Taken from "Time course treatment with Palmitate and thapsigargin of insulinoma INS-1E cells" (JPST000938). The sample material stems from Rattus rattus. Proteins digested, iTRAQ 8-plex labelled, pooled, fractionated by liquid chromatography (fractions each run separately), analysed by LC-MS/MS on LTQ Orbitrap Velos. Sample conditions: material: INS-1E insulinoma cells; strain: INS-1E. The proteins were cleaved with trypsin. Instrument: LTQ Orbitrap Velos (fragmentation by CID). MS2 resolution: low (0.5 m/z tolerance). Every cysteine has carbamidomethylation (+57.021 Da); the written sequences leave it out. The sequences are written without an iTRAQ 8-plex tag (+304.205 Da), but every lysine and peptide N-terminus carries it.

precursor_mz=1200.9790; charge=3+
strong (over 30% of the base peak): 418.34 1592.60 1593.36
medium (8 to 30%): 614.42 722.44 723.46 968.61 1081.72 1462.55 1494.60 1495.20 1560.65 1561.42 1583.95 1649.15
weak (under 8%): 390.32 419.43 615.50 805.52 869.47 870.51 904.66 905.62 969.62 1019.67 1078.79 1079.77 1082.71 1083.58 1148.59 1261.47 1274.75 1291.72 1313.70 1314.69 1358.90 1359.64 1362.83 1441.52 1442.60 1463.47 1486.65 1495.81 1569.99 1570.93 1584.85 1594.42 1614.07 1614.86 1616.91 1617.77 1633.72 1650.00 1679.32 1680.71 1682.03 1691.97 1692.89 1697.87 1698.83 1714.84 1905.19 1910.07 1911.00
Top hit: IPVPSSPVPIATIDLVQQQTEDVM(+15.99)PHIEAR
Posterior probability: 99%
Cleavages seen: 13 of 29 | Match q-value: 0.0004 | From protein: Major facilitator superfamily domain-containing protein 6 (Mfsd6, A6INV8) | Precursor neutral mass: 3599.915 Da
Fragment annotation: 722.44 (y6), 869.47 (y7), 968.61 (y8), 1313.70 (y11), 1697.87 (y14), 1910.07 (y16), 1358.90 (y24++), 1494.60 (y27++), 1592.60 (y29++), 418.34 (b1), 614.42 (b3), 1081.72 (b8), 1291.72 (b10), 1362.83 (b11), 1691.97 (b14), 1614.07 (b27++), 1680.71 (y14-NH3), 390.32 (a1), 419.43 (b1 isotope), 615.50 (b3 isotope), 723.46 (y6 isotope), 870.51 (y7 isotope), 969.62 (y8 isotope), 1082.71 (b8 isotope), 1314.69 (y11 isotope), 1692.89 (b14 isotope), 1698.83 (y14 isotope), 1911.00 (y16 isotope)